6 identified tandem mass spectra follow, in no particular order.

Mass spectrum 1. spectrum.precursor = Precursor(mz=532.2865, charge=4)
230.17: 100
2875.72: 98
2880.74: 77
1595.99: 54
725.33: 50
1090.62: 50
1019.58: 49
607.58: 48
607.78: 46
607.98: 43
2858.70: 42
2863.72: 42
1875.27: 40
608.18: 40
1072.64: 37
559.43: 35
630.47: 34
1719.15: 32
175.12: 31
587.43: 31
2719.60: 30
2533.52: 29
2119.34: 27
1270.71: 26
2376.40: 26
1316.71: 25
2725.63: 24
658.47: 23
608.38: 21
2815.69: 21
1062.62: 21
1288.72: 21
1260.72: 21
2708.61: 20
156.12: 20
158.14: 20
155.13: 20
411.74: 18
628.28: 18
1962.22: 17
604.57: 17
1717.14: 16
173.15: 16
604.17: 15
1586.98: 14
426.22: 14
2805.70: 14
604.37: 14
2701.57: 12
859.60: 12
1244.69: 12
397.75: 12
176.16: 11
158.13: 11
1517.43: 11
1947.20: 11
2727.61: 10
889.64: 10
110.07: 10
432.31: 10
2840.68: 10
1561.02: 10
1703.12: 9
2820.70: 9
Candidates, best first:
1. [+229.1629]-SSEEK[+229.1629]APTLPSDNHR, 99%
Modified residues: a TMT 6/10/11-plex tag on the N-terminus and a TMT 6/10/11-plex tag on K5; Share of listed intensity explained: 24%; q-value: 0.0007; Species: Homo sapiens
Fragment assignments: y1 (175.12); y3 (426.22); y5 (628.28); y6 (725.33); b5 (1019.58); b6 (1090.62); b8 (1288.72); b8-H2O (1270.71); a6 (1062.62); a8 (1260.72); H immonium (110.07); tag ion (230.17)

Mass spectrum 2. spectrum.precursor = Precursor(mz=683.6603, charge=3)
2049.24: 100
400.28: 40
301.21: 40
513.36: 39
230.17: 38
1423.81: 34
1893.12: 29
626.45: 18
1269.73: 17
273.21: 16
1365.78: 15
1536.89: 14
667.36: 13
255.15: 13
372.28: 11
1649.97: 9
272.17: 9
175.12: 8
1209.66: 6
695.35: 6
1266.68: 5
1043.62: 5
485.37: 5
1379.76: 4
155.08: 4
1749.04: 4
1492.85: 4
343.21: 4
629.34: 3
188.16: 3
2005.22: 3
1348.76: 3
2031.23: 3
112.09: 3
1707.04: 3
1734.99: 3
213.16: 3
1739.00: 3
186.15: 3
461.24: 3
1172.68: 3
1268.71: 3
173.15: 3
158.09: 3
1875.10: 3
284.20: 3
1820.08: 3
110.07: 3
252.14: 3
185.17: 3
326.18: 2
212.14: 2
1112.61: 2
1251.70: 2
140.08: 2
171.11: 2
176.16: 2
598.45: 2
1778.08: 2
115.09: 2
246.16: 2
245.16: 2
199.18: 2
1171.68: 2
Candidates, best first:
1. [+229.1629]-AC[+57.0215]PHMATC[+57.0215]GNVLFEGR, 90%
Modified residues: a TMT 6/10/11-plex tag on the N-terminus, carbamidomethylation on C2 and carbamidomethylation on C8; Share of listed intensity explained: 22%; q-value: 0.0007; Species: Homo sapiens
Fragment assignments: y1 (175.12); b1 (301.21); b2 (461.24); b4 (695.35); y1-NH3 (158.09); a1 (273.21); a4 (667.36); H immonium (110.07); R-NH3 immonium (112.09); tag ion (230.17)

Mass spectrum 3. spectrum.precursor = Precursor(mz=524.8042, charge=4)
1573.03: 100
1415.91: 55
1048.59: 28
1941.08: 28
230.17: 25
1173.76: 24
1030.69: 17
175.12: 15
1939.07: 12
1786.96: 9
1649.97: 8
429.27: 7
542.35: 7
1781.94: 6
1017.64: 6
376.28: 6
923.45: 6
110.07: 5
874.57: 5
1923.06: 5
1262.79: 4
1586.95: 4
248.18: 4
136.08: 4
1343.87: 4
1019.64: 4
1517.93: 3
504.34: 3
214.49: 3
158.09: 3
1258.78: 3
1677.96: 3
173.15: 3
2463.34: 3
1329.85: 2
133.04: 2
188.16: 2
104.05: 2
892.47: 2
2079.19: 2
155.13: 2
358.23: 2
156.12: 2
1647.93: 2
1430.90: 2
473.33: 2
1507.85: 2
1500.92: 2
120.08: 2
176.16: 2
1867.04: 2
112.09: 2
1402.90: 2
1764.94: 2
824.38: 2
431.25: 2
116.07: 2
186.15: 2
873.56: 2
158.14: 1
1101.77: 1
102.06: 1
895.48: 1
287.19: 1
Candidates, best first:
1. [+229.1629]-GK[+229.1629]K[+229.1629]GDVGTSC[+57.0215]LMR, 90%
Modified residues: a TMT 6/10/11-plex tag on the N-terminus, a TMT 6/10/11-plex tag on K2, a TMT 6/10/11-plex tag on K3 and carbamidomethylation on C10; Share of listed intensity explained: 21%; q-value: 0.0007; Species: Homo sapiens
Fragment assignments: y1 (175.12); y7 (824.38); y8 (923.45); b1 (287.19); b5 (1173.76); b7 (1329.85); b8 (1430.90); b9 (1517.93); b10 (1677.96); y1-NH3 (158.09); a8 (1402.90); a10 (1649.97); M immonium (104.05); R-NH3 immonium (112.09); C(cam) immonium (133.04); tag ion (230.17)

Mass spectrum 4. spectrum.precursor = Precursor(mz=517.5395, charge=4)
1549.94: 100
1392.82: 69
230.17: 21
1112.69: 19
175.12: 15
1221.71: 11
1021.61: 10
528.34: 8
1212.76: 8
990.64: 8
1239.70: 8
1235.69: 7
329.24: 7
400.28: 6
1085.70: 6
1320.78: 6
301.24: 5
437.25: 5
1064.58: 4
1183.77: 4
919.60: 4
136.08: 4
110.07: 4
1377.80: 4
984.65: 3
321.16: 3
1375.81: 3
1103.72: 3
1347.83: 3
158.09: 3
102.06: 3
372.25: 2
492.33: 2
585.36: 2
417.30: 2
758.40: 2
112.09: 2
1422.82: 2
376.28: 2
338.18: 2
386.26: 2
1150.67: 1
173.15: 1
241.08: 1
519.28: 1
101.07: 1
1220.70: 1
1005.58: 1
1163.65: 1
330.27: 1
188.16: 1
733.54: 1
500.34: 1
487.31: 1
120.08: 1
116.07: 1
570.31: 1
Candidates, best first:
1. [+229.1629]-AAM[+15.9949]DNSEIAGEK[+229.1629]K[+229.1629], 90%
Modified residues: a TMT 6/10/11-plex tag on the N-terminus, oxidation on M3, a TMT 6/10/11-plex tag on K12 and a TMT 6/10/11-plex tag on K13; Share of listed intensity explained: 12%; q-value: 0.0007; Species: Homo sapiens
Fragment assignments: y1 (376.28); y2 (733.54); y4 (919.60); y5 (990.64); y6 (1103.72); b2 (372.25); b3 (519.28); y5-NH3²⁺ (487.31); b4-CH4SO (570.31); E immonium (102.06); tag ion (230.17)

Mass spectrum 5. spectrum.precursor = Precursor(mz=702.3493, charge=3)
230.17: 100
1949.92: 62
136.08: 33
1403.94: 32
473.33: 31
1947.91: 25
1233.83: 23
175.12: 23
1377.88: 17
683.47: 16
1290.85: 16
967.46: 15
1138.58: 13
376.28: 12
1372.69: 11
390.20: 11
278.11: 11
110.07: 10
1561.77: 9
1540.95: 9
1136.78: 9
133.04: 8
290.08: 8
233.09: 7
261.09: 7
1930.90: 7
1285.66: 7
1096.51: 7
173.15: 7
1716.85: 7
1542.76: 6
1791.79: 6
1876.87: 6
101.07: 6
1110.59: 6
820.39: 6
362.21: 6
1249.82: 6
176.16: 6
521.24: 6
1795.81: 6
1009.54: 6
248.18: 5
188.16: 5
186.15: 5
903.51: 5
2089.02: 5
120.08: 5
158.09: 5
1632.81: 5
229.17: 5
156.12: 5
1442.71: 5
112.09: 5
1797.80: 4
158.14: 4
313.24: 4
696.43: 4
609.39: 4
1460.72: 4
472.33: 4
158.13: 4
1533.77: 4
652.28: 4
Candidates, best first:
1. [+229.1629]-C[+57.0215]MMK[+229.1629]EFSSTAQGNR, 99%
Modified residues: a TMT 6/10/11-plex tag on the N-terminus, carbamidomethylation on C1 and a TMT 6/10/11-plex tag on K4; Share of listed intensity explained: 35%; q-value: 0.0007
Fragment assignments: y1 (175.12); y8 (820.39); y9 (967.46); y10 (1096.51); b1 (390.20); b2 (521.24); b3 (652.28); b4 (1009.54); b5 (1138.58); b6 (1285.66); b7 (1372.69); y1-NH3 (158.09); b9-H2O (1542.76); a1 (362.21); a5 (1110.59); Q immonium (101.07); R-NH3 immonium (112.09); F immonium (120.08); C(cam) immonium (133.04); tag ion (230.17)

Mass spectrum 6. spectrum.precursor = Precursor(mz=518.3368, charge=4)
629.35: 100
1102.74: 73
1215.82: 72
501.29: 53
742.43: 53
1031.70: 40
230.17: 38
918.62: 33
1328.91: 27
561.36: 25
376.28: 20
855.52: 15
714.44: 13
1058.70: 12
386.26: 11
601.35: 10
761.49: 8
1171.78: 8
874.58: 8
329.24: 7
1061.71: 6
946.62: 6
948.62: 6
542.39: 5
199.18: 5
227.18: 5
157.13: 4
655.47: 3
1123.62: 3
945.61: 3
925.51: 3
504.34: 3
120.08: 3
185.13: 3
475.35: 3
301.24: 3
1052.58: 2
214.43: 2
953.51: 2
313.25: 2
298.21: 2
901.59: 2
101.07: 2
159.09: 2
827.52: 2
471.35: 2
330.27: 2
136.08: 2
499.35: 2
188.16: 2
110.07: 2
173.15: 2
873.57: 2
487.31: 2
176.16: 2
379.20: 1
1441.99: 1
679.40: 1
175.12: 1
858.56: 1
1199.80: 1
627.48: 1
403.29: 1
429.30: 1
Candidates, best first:
1. [+229.1629]-VGDQILLAIK[+229.1629]GQK[+229.1629], 99%
Modified residues: a TMT 6/10/11-plex tag on the N-terminus, a TMT 6/10/11-plex tag on K10 and a TMT 6/10/11-plex tag on K13; Share of listed intensity explained: 86%; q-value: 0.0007; Species: Homo sapiens
Fragment assignments: y1 (376.28); y2 (504.34); y3 (561.36); y4 (918.62); y5 (1031.70); y6 (1102.74); y7 (1215.82); y8 (1328.91); y9 (1441.99); b1 (329.24); b2 (386.26); b3 (501.29); b4 (629.35); b5 (742.43); b6 (855.52); y2-NH3 (487.31); y4-NH3 (901.59); a1 (301.24); a4 (601.35); a5 (714.44); a6 (827.52); int. LA-CO (157.13); int. LA (185.13); int. IL-CO (199.18); int. IL (227.18); int. LLA (298.21); int. IK[+229.1629] (471.35); int. AIK[+229.1629] (542.39); int. LAIK[+229.1629] (655.47); Q immonium (101.07); tag ion (230.17)

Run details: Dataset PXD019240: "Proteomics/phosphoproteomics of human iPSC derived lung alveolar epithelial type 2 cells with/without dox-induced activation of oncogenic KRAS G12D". Source species: Homo sapiens. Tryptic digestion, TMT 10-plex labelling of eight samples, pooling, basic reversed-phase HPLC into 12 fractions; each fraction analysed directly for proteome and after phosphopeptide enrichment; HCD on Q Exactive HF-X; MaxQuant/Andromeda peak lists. Protease: trypsin. Recorded on Q Exactive HF-X. Where isotope peaks gave a fragment's charge, it was converted to its singly charged m/z.